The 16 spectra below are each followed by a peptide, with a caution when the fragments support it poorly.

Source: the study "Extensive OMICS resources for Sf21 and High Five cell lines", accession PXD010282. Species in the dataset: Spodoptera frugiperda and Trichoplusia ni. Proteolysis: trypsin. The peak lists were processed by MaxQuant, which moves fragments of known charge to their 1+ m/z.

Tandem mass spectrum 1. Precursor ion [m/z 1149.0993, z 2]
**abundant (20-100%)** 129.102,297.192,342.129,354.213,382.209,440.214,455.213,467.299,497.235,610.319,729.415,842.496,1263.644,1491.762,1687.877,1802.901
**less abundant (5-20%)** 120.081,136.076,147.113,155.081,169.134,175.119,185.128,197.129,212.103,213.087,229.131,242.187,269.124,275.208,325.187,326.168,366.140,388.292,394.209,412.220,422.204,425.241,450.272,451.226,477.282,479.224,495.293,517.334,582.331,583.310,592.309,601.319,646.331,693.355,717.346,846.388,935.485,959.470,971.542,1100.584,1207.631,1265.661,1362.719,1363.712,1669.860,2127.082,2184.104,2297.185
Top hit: LGPGGLDPVEVYEELPDELKK, 99%
Formula: C104H165N23O35
Calculated monoisotopic mass: 2296.1838 Da
Precursor mass error: +0.1 ppm
Ion assignments:
129.102	y1-18
136.076	immonium Y
147.113	y1
155.081	int(GP)
169.134	int(PV-28)
197.129	int(PV)
212.103	int(GPG)
213.087	int(DP)
242.187	int(LK)
269.124	int(GPGG)
275.208	y2
297.192	a4
325.187	b4
342.129	int(PDE)
354.213	a5
382.209	b5
388.292	y3
425.241	int(LDPV)
440.214	int(PGGLD)
455.213	int(ELPD)
467.299	a6
477.282	b6-18
495.293	b6
517.334	y4
583.310	int(PDELK)
592.309	b7-18
610.319	b7
717.346	int(PVEVYE)
729.415	y6
842.496	y7
935.485	b10
971.542	y8
1100.584	y9
1263.644	y10
1362.719	y11
1363.712	y11 13C
1491.762	y12
1669.860	y14-18
1687.877	y14
1802.901	y15
2127.082	y19
2184.104	y20
2297.185	precursor

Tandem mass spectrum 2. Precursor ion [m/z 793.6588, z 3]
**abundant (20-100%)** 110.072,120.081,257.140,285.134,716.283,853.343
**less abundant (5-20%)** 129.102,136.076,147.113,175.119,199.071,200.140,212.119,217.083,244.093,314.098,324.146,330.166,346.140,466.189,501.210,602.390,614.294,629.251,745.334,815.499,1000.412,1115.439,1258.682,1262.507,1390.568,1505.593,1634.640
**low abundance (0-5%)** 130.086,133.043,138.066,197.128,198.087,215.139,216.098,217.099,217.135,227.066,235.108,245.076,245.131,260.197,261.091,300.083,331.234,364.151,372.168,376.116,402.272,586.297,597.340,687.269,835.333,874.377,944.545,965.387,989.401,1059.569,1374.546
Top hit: HFSEIMEDQFDFHSYC[Carbamidomethyl]MR, 99%
Formula: C104H143N27O32S3
Calculated monoisotopic mass: 2377.9555 Da
Precursor mass error: -0.4 ppm
Ion assignments:
110.072	immonium H
120.081	immonium F
133.043	immonium C(cam)
136.076	immonium Y
175.119	y1
199.071	int(SE-18)
216.098	int(DQ-28)
217.083	int(SE)
217.099	int(FS-18)
217.135	int(IM-28)
227.066	int(ED-18)
235.108	int(FS)
244.093	int(DQ)
245.076	int(ED)
245.131	int(IM)
257.140	a2
261.091	int(ME)
285.134	b2
330.166	int(SEI)
346.140	int(FSE-18)
364.151	int(FSE)
372.168	b3
376.116	int(MED)
466.189	y3
501.210	b4
586.297	a5
614.294	b5
629.251	y4
687.269	y10-17^2
716.283	y5
745.334	b6
835.333	y6-18
853.343	y6
874.377	b7
989.401	b8
1000.412	y7
1115.439	y8
1262.507	y9
1390.568	y10
1505.593	y11
1634.640	y12

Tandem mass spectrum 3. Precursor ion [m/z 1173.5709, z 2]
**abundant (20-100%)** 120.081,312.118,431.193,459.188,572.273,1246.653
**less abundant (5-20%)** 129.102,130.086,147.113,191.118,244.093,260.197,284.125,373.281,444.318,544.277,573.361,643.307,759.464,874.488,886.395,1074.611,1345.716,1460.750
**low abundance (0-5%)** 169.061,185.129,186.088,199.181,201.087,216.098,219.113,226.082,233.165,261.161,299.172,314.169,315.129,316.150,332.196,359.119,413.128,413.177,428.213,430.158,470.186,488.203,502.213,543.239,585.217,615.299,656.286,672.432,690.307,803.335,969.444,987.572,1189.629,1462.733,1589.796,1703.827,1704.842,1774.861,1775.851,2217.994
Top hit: [Gln->pyro-Glu]-QEAFLANEDVGDSLDSVEALLK, 99%
Formula: C102H160N24O39
Calculated monoisotopic mass: 2345.1275 Da
Precursor mass error: -0.1 ppm
Ion assignments:
120.081	immonium F
129.102	y1-18
130.086	y1-17
147.113	y1
185.129	int(LA)
186.088	int(AN)
191.118	int(AF-28)
201.087	int(EA)
216.098	int(NE-28)
219.113	int(AF)
226.082	int(NE-18)
233.165	int(FL-28)
244.093	int(NE)
260.197	y2
261.161	int(FL)
284.125	a3
299.172	int(LAN)
312.118	b3
314.169	int(EAL)
315.129	int(ANE)
316.150	int(DSL)
332.196	int(AFL)
359.119	int(NED)
373.281	y3
428.213	int(LANE)
430.158	int(ANED)
431.193	a4
444.318	y4
459.188	b4
544.277	a5
572.273	b5
573.361	y5
643.307	b6
672.432	y6
759.464	y7
874.488	y8
886.395	b8
987.572	y9
1074.611	y10
1189.629	y11
1246.653	y12
1345.716	y13
1460.750	y14
1589.796	y15
1703.827	y16
1704.842	y16 13C
1774.861	y17
1775.851	y17 13C

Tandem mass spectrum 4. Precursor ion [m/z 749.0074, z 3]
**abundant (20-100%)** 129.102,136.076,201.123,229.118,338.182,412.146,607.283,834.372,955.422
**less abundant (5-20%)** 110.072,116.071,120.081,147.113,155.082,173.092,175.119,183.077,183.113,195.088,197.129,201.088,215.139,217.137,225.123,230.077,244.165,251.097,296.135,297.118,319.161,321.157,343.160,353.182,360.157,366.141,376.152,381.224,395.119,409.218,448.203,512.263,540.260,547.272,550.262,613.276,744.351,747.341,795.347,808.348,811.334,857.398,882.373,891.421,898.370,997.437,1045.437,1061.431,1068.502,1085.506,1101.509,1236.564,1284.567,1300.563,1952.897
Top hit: VEMITGHIGM[Oxidation]VYSGM[Oxidation]GPDYR, 45% / VEM[Oxidation]ITGHIGM[Oxidation]VYSGMGPDYR, 45% / VEM[Oxidation]ITGHIGMVYSGM[Oxidation]GPDYR, 5%
Ion assignments, assuming the first:
110.072	immonium H
136.076	immonium Y
155.082	int(GP)
175.119	y1
195.088	int(GH)
197.129	int(IT-18)
201.123	a2
215.139	int(IT)
229.118	b2
296.135	int(TGH)
321.157	y2-17
338.182	y2
360.157	b3
376.152	int(PDY)
409.218	int(ITGH)
550.262	y4
607.283	y5
747.341	y7-64
811.334	y7
834.372	y8-64
898.370	y8
997.437	y9-64
1061.431	y9
1085.506	b10
1300.563	y12-64
1952.897	y18-64

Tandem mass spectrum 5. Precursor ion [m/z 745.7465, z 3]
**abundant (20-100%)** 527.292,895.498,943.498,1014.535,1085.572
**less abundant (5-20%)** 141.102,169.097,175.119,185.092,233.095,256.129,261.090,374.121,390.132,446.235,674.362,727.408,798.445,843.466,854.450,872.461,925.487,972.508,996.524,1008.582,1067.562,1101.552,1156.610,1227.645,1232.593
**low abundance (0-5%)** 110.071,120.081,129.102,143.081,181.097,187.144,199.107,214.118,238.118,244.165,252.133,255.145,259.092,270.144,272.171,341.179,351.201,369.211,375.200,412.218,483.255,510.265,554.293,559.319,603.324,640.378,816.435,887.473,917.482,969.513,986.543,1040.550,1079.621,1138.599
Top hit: APHSPIAPTAAAAALPASLPASPR, 98%
Formula: C100H163N29O29
Calculated monoisotopic mass: 2234.2172 Da
Precursor mass error: +0.2 ppm
Ion assignments:
110.071	immonium H
141.102	a2
143.081	int(AA)
169.097	b2
175.119	y1
181.097	int(PT-18)
185.092	int(SP)
199.107	int(PT)
214.118	int(AAA)
238.118	int(PAS-18)
252.133	int(APT-18)
255.145	y2-17
256.129	int(PAS)
270.144	int(APT)
272.171	y2
341.179	int(APTA)
369.211	int(SPIA)
412.218	int(PTAAA)
483.255	int(PTAAAA)
510.265	y5-17
527.292	y5
603.324	b6
640.378	y6
674.362	b7
727.408	y7
798.445	y8
854.450	b9-18
872.461	b9
895.498	y9
925.487	b10-18
943.498	b10
986.543	a11
996.524	b11-18
1008.582	y10
1014.535	b11
1067.562	b12-18
1079.621	y11
1085.572	b12
1138.599	b13-18
1156.610	b13
1227.645	b14

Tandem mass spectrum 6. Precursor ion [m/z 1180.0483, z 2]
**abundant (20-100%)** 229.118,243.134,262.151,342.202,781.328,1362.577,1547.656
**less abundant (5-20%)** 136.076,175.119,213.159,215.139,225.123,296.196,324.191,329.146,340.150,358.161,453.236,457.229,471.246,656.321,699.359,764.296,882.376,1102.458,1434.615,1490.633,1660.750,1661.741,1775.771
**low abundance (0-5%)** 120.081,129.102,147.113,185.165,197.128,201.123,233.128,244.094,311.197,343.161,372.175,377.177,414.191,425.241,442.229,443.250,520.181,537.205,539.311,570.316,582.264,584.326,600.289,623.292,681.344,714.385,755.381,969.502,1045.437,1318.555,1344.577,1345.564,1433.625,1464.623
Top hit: ELVELDLGGAPYGYTPFC[Carbamidomethyl]DSR, 99%
Formula: C105H155N25O35S
Calculated monoisotopic mass: 2358.0838 Da
Precursor mass error: -0.7 ppm
Ion assignments:
120.081	immonium F
136.076	immonium Y
175.119	y1
185.165	int(LV-28)
201.123	int(VE-28)
213.159	int(LV)
215.139	a2
225.123	b2-18
229.118	int(VE)
243.134	b2
262.151	y2
324.191	b3-18
340.150	int(ELD-18)
342.202	b3
343.161	int(DLGG)
358.161	int(ELD)
377.177	y3
443.250	a4
453.236	b4-18
457.229	int(VELD)
471.246	b4
520.181	y4-17
537.205	y4
584.326	b5
681.344	b6-18
699.359	b6
764.296	y6-17
781.328	y6
882.376	y7
1045.437	y8
1102.458	y9
1344.577	y11-18
1345.564	y11-17
1362.577	y11
1433.625	y12
1490.633	y13
1547.656	y14
1660.750	y15
1661.741	y15 13C
1775.771	y16

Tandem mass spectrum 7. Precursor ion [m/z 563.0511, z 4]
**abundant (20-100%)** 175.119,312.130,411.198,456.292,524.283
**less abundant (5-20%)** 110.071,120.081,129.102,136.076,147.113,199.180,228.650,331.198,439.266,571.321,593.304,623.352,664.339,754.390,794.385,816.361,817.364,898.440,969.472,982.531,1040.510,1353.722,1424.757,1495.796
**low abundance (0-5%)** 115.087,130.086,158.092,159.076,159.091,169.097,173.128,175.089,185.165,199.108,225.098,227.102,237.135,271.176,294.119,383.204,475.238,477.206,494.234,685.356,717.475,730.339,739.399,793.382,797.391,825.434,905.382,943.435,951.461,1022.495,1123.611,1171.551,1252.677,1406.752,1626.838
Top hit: SSHVIVMAATNRPNSIDPALR, 99%
Formula: C95H161N31O30S
Calculated monoisotopic mass: 2248.1746 Da
Precursor mass error: +0.3 ppm
Ion assignments:
110.071	immonium H
158.092	y1-17
169.097	int(PA)
175.119	y1
225.098	int(SH)
228.650	y4^2
237.135	int(HV)
271.176	y2-17
294.119	b3-18
312.130	b3
383.204	a4
411.198	b4
439.266	y4-17
456.292	y4
524.283	b5
571.321	y5
623.352	b6
739.399	y14-18^2
754.390	b7
825.434	b8
982.531	y9
1252.677	y11
1353.722	y12
1406.752	y13-18
1424.757	y13
1495.796	y14
1626.838	y15

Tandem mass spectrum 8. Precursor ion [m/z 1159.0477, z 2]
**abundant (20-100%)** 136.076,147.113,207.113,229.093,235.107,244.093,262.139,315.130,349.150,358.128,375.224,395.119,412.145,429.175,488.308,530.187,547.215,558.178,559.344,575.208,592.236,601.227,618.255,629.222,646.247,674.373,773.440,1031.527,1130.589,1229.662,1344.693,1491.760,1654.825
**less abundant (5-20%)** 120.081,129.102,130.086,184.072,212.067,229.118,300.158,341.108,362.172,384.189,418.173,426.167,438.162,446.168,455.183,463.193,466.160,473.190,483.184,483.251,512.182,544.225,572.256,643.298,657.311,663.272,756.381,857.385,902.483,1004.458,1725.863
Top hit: YANNEAYFDVVEEVDAIIDK, 99%
Formula: C104H153N23O37
Calculated monoisotopic mass: 2316.0798 Da
Precursor mass error: +0.5 ppm
Ion assignments:
120.081	immonium F
129.102	y1-18
130.086	y1-17
136.076	immonium Y
147.113	y1
207.113	a2
229.093	int(NN)
229.118	int(VE)
235.107	b2
244.093	int(NE)
262.139	y2
315.130	int(NEA)
349.150	b3
362.172	int(FDV)
375.224	y3
426.167	int(YFD)
429.175	int(ANNE)
446.168	b4-17
463.193	b4
473.190	int(EEVD)
488.308	y4
559.344	y5
575.208	b5-17
592.236	b5
646.247	b6-17
663.272	b6
674.373	y6
773.440	y7
902.483	y8
1031.527	y9
1130.589	y10
1229.662	y11
1344.693	y12
1491.760	y13
1654.825	y14
1725.863	y15

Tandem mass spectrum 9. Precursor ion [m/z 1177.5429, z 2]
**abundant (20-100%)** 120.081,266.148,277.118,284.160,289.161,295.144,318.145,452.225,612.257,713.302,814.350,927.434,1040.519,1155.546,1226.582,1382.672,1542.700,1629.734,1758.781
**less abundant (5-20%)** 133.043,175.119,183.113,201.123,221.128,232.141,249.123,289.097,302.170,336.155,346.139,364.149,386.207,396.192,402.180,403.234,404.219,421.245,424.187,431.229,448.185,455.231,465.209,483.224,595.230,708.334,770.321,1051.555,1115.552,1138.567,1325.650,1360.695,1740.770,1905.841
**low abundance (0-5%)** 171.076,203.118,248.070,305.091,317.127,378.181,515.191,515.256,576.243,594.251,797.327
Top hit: LSTFFESC[Carbamidomethyl]GVADLITTC[Carbamidomethyl]YGGR, 99%
Formula: C102H156N26O34S2
Calculated monoisotopic mass: 2353.0719 Da
Precursor mass error: -0.3 ppm
Ion assignments:
120.081	immonium F
133.043	immonium C(cam)
175.119	y1
183.113	b2-18
201.123	b2
221.128	int(TF-28)
232.141	y2
248.070	int(SC[Carbamidomethyl])
249.123	int(TF)
277.118	int(FE)
284.160	b3-18
289.161	y3
295.144	int(FF)
302.170	b3
305.091	int(SC[Carbamidomethyl]G)
317.127	int(C[Carbamidomethyl]GV)
318.145	int(STF-18)
336.155	int(STF)
346.139	int(FES-18)
364.149	int(FES)
378.181	int(TFF-18)
396.192	int(TFF)
424.187	int(FFE)
431.229	b4-18
452.225	y4
483.224	int(STFF)
595.230	y5-17
612.257	y5
713.302	y6
797.327	y7-17
814.350	y7
927.434	y8
1040.519	y9
1155.546	y10
1226.582	y11
1325.650	y12
1382.672	y13
1542.700	y14
1629.734	y15
1740.770	y16-18
1758.781	y16
1905.841	y17

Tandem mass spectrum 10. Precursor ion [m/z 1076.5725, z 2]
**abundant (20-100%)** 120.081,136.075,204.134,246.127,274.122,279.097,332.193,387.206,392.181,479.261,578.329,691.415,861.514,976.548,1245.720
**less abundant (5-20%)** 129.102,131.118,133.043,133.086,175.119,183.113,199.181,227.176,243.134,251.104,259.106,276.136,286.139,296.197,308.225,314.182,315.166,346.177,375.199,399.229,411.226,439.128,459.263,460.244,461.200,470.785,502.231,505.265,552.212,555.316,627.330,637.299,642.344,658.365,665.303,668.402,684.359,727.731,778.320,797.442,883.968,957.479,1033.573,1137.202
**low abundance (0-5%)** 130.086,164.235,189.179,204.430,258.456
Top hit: YDLLC[Carbamidomethyl]LEGLVDGLLVFQGK, 50% / YDLLC[Carbamidomethyl]LEGLVDGILVFQGK, 50%
Ion assignments, assuming the first:
120.081	immonium F
129.102	y1-18
130.086	y1-17
133.043	immonium C(cam)
136.075	immonium Y
199.181	int(LL-28)
204.134	y2
227.176	int(LL)
243.134	int(LE)
246.127	int(LC[Carbamidomethyl]-28)
251.104	a2
274.122	int(LC[Carbamidomethyl])
276.136	int(FQ)
279.097	b2
286.139	int(DGL)
314.182	y3-18
315.166	y3-17
332.193	y3
387.206	int(LLC[Carbamidomethyl])
392.181	b3
479.261	y4
502.231	int(DLLC[Carbamidomethyl])
505.265	b4
578.329	y5
637.299	a5
665.303	b5
691.415	y6
861.514	y8
976.548	y9
1245.720	y12

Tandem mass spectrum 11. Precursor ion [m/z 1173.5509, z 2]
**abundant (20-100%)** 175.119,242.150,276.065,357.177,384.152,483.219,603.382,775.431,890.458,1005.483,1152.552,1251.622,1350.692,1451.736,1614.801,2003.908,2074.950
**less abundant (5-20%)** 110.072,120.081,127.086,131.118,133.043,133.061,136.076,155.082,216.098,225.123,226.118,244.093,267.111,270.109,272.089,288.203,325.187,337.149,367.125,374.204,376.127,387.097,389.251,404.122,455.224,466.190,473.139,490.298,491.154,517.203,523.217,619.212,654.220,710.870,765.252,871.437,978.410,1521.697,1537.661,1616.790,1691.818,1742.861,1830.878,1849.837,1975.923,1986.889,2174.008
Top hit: IQDC[Carbamidomethyl]SQYTVVFDDGDITTLR, 99%
Formula: C100H156N26O37S
Calculated monoisotopic mass: 2345.0845 Da
Precursor mass error: +1.2 ppm
Ion assignments:
120.081	immonium F
133.043	immonium C(cam)
136.076	immonium Y
175.119	y1
216.098	int(SQ)
225.123	b2-17
242.150	b2
244.093	int(QD)
276.065	int(DC[Carbamidomethyl])
288.203	y2
357.177	b3
376.127	int(C[Carbamidomethyl]SQ)
389.251	y3
404.122	int(QDC[Carbamidomethyl])
490.298	y4
491.154	int(QDC[Carbamidomethyl]S)
517.203	b4
603.382	y5
775.431	y7
890.458	y8
1005.483	y9
1152.552	y10
1251.622	y11
1350.692	y12
1451.736	y13
1614.801	y14
1742.861	y15

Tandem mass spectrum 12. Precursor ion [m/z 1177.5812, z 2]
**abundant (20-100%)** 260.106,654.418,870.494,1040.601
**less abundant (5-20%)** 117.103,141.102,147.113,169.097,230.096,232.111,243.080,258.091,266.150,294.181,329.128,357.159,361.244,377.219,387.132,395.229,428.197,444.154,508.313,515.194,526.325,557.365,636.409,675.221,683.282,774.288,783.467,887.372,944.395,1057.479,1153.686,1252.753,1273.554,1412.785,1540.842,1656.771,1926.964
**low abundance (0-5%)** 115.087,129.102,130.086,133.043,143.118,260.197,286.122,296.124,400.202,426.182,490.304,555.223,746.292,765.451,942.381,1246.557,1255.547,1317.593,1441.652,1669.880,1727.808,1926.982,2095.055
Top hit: VC[Carbamidomethyl]PAPC[Carbamidomethyl]EGAC[Carbamidomethyl]VLGISEPPVTIK, 99%
Formula: C101H168N26O32S3
Calculated monoisotopic mass: 2353.1480 Da
Precursor mass error: -0.1 ppm
Ion assignments:
129.102	y1-18
130.086	y1-17
133.043	immonium C(cam)
141.102	int(PA-28)
147.113	y1
169.097	int(PA)
230.096	int(C[Carbamidomethyl]P-28)
232.111	a2
258.091	int(C[Carbamidomethyl]P)
260.106	b2
260.197	y2
266.150	int(PAP)
294.181	int(PPV)
329.128	int(C[Carbamidomethyl]PA)
357.159	b3
361.244	y3
387.132	int(PC[Carbamidomethyl]E)
395.229	int(PPVT)
400.202	a4
426.182	int(C[Carbamidomethyl]PAP)
428.197	b4
444.154	int(PC[Carbamidomethyl]EG)
508.313	int(PPVTI)
515.194	int(PC[Carbamidomethyl]EGA)
555.223	int(PAPC[Carbamidomethyl]E)
557.365	y5
636.409	y6-18
654.418	y6
675.221	int(PC[Carbamidomethyl]EGAC[Carbamidomethyl])
765.451	y7-18
783.467	y7
870.494	y8
942.381	b9
1040.601	y10
1153.686	y11
1252.753	y12
1412.785	y13
1540.842	y15
1669.880	y16
1926.964	y18
2095.055	y20

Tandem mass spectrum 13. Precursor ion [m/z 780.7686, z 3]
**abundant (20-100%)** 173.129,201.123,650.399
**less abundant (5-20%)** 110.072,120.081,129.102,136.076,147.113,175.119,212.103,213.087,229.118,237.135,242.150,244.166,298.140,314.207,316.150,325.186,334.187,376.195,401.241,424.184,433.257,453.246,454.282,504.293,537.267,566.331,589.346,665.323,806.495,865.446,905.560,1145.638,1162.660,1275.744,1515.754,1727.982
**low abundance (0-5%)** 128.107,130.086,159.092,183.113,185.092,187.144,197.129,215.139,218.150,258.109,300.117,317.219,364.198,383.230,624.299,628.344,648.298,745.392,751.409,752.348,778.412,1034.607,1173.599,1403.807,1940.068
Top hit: TVISPDPNLQIQEVGVPVHVAK, 99%
Formula: C105H174N28O32
Calculated monoisotopic mass: 2339.2849 Da
Precursor mass error: -0.4 ppm
Ion assignments:
110.072	immonium H
129.102	y1-18
130.086	y1-17
147.113	y1
173.129	a2
183.113	b2-18
185.092	int(SP)
197.129	int(VP)
201.123	b2
212.103	int(PN)
213.087	int(PD)
218.150	y2
229.118	int(EV)
237.135	int(VH)
242.150	int(LQ)
258.109	int(QE)
300.117	int(SPD)
314.207	b3
317.219	y3
325.186	int(PNL)
334.187	int(PVH)
383.230	b4-18
401.241	b4
424.184	int(PDPN)
433.257	int(VPVH)
453.246	int(PNLQ)
454.282	y4
504.293	int(PVHVA)
537.267	int(PDPNL)
566.331	int(PNLQI)
650.399	y6
665.323	int(PDPNLQ)
806.495	y8
905.560	y9
1034.607	y10
1145.638	y11-17
1162.660	y11
1275.744	y12
1403.807	y13
1727.982	y16
1940.068	y18

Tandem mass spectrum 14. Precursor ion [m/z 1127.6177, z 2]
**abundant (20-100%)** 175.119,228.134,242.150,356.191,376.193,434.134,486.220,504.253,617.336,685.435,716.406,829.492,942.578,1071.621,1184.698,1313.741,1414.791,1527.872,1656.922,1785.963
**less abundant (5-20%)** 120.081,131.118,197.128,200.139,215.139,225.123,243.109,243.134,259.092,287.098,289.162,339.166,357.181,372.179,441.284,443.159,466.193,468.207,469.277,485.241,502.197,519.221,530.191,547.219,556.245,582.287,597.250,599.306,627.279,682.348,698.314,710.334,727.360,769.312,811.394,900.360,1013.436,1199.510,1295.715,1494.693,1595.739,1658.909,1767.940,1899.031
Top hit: IQNLEELTELEILVLQSNR, 99%
Formula: C98H168N26O34
Calculated monoisotopic mass: 2253.2216 Da
Precursor mass error: -0.3 ppm
Ion assignments:
175.119	y1
197.128	int(LT-18)
200.139	int(NL-28)
215.139	int(LT)
225.123	b2-17
228.134	int(NL)
242.150	b2
243.109	int(QN)
243.134	int(LE)
259.092	int(EE)
289.162	y2
339.166	b3-17
356.191	b3
372.179	int(LEE)
376.193	y3
441.284	a4
469.277	b4
486.220	int(NLEE)
504.253	y4
617.336	y5
710.334	b6-17
716.406	y6
727.360	b6
829.492	y7
942.578	y8
1071.621	y9
1184.698	y10
1313.741	y11
1414.791	y12
1527.872	y13
1656.922	y14
1767.940	y15-18
1785.963	y15
1899.031	y16

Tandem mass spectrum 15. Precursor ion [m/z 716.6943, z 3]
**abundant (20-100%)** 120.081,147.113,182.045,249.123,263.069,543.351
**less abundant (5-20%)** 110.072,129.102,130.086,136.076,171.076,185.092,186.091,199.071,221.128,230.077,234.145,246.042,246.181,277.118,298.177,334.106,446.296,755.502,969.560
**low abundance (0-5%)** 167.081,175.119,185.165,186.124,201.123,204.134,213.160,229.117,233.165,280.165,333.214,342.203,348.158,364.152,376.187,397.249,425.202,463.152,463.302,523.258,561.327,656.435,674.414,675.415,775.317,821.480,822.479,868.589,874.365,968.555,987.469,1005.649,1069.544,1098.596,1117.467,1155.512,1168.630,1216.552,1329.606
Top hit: FEDNLDDYMHLVIPSIVK, 99%
Formula: C98H150N22O30S
Calculated monoisotopic mass: 2147.0609 Da
Precursor mass error: +0.1 ppm
Ion assignments:
110.072	immonium H
120.081	immonium F
129.102	y1-18
130.086	y1-17
136.076	immonium Y
147.113	y1
167.081	int(PS-18)
185.092	int(PS)
185.165	int(LV-28)
201.123	int(SI)
213.160	int(LV)
229.117	int(LD)
230.077	int(DN)
246.181	y2
249.123	a2
277.118	b2
280.165	int(IPS-18)
298.177	int(IPS)
364.152	a3
446.296	y4
463.302	int(HLVI)
543.351	y5
656.435	y6
755.502	y7
868.589	y8
1005.649	y9

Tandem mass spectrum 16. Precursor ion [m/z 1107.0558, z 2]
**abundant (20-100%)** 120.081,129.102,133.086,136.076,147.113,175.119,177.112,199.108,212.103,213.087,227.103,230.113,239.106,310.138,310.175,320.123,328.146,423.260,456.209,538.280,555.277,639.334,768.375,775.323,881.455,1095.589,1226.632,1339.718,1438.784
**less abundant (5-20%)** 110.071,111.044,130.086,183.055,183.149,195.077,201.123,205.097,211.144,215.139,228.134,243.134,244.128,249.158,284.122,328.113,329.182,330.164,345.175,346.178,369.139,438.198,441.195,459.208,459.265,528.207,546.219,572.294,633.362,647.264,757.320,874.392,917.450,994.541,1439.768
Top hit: FGDPETQVLMTLLETDLYK, 99%
Formula: C100H157N21O33S
Calculated monoisotopic mass: 2212.0973 Da
Precursor mass error: -0.1 ppm
Ion assignments:
120.081	immonium F
129.102	y1-18
130.086	y1-17
136.076	immonium Y
147.113	y1
199.108	int(PE-28)
205.097	b2
212.103	int(TQ-18)
213.087	int(DP)
215.139	int(TL)
227.103	int(PE)
228.134	int(QV)
230.113	int(TQ)
243.134	int(LE)
310.175	y2
320.123	b3
329.182	int(TQV)
330.164	int(TDL)
346.178	int(LMT)
423.260	y3
456.209	int(PETQ)
459.208	int(LETD)
459.265	int(LMTL)
528.207	b5-18
538.280	y4
546.219	b5
555.277	int(PETQV)
639.334	y5
647.264	b6
757.320	b7-18
768.375	y6
775.323	b7
874.392	b8
881.455	y7
994.541	y8
1095.589	y9
1226.632	y10
1339.718	y11
1438.784	y12